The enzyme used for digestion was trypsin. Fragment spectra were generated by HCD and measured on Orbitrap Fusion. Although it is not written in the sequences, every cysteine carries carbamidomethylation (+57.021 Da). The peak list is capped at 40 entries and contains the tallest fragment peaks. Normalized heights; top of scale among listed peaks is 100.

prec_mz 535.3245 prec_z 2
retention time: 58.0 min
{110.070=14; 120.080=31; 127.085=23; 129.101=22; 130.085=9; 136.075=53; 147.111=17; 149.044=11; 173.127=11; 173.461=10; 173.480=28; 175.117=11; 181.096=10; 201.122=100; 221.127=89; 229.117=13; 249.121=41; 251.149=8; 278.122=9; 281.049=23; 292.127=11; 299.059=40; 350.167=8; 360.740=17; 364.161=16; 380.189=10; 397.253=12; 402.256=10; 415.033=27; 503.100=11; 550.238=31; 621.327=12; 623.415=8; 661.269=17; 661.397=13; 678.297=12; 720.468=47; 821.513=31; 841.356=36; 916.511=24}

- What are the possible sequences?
  TFTPLLHLK, near certain

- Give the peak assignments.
  m/z 110.070: imm H
m/z 120.080: imm F
m/z 129.101: y1-H2O
m/z 130.085: y1-NH3
m/z 147.111: y1
m/z 221.127: a2
m/z 249.121: b2
m/z 350.167: b3
m/z 360.740: y6 2+
m/z 397.253: y3
m/z 402.256: y7-H2O 2+
m/z 623.415: y5
m/z 720.468: y6
m/z 821.513: y7
Likely co-fragmented peptide: DIYQWCGK (2+, m/z 535.24): b2 229.117, y3 364.161, y4 550.238, y5 678.297, y6 841.356